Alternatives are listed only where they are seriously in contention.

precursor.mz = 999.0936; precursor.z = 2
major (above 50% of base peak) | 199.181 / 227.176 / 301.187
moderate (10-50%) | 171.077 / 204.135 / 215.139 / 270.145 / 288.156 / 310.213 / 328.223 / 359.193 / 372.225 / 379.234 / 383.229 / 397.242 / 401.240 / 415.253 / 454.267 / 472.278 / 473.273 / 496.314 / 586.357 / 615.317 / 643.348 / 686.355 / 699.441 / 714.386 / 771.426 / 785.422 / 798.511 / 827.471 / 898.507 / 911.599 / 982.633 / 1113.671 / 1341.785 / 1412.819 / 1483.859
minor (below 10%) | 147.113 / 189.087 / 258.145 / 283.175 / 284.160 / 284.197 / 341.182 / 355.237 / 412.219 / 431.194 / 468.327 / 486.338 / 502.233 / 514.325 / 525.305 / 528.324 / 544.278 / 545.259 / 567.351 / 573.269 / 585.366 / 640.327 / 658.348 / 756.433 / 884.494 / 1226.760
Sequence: IITSVAADIMALVLLTAPGK
Estimated probability: 99%
Molecular formula: C91H161N21O26S
Error: +4.2 ppm
Share of listed intensity explained: 76%
Fragment matches:
mz,ion
147.113,y1
204.135,y2
301.187,y3
372.225,y4
473.273,y5
586.357,y6
699.441,y7
798.511,y8
911.599,y9
982.633,y10
1113.671,y11
1226.760,y12
1341.785,y13
1412.819,y14
1483.859,y15
227.176,b2
328.223,b3
415.253,b4
514.325,b5
585.366,b6
771.426,b8
283.175,y3-H2O
284.160,y3-NH3
310.213,b3-H2O
397.242,b4-H2O
496.314,b5-H2O
567.351,b6-H2O
199.181,a2
171.077,int. TS-H2O
189.087,int. TS
215.139,int. IT
258.145,int. SVA
270.145,int. TAP
284.197,int. ALV
288.156,int. TSV
359.193,int. TSVA
383.229,int. LTAP
401.240,int. ITSV
431.194,int. ADIM

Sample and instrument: Cleaved with trypsin. Acquisition was done on Q Exactive.